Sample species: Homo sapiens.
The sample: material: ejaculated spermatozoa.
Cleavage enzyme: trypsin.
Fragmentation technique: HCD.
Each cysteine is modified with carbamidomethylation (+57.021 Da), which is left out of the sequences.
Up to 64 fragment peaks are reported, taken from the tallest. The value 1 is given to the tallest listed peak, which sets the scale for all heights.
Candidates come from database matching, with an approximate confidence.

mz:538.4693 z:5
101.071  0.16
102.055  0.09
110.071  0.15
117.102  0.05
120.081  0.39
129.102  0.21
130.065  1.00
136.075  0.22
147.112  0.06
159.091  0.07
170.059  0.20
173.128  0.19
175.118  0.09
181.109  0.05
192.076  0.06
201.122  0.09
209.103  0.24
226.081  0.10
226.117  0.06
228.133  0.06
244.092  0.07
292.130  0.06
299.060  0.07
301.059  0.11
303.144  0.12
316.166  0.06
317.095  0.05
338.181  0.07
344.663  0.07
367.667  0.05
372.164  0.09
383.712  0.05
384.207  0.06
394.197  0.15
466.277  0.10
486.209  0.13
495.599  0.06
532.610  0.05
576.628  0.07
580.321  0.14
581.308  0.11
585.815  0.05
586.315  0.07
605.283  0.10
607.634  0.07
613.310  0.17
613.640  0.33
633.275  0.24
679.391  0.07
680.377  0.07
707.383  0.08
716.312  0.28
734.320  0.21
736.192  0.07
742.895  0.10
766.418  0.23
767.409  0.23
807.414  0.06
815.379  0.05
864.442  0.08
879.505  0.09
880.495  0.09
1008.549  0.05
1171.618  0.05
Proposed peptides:
  AHYGGFTVQNEANKYQ[Deamidated]ISVNKYR, probable
  AHYGGFTVQNEANKYQISVN[Deamidated]KYR, unlikely
  AHYGGFTVQNEAN[Deamidated]KYQISVNKYR, unlikely
PTMs: deamidation on Q16
Elemental formula: C120H178N34O37
Cleavages seen: 18 of 22
Protein: Fibrinogen beta chain (FGB, P02675)
Protein's organism: Homo sapiens
Precursor neutral mass: 2687.310 Da
Order not fixed by the main ion series: A1-H2, V8-Q9, N13-K14
Fragment matches under the best match:
  101.071 imm Q
  102.055 imm E
  110.071 imm H
  120.081 imm F
  136.075 imm Y
  173.128 internal-TV-CO
  175.118 y1
  181.109 a2
  201.122 internal-TV
  209.103 b2
  226.081 internal-NE-H2O
  228.133 internal-VQ
  244.092 internal-NE
  338.181 y2
  367.667 b7++
  372.164 b3
  383.712 y6++
  466.277 y3
  486.209 b5
  495.599 y12+++
  576.628 y14+++
  580.321 y4
  586.315 y9++
  605.283 a6
  633.275 b6
  679.391 y5
  707.383 y11++
  716.312 b7-H2O
  734.320 b7
  742.895 y12++
  766.418 y6
  807.414 y13++
  815.379 b8-H2O
  864.442 y14++
  879.505 y7
  1008.549 y8
  1171.618 y9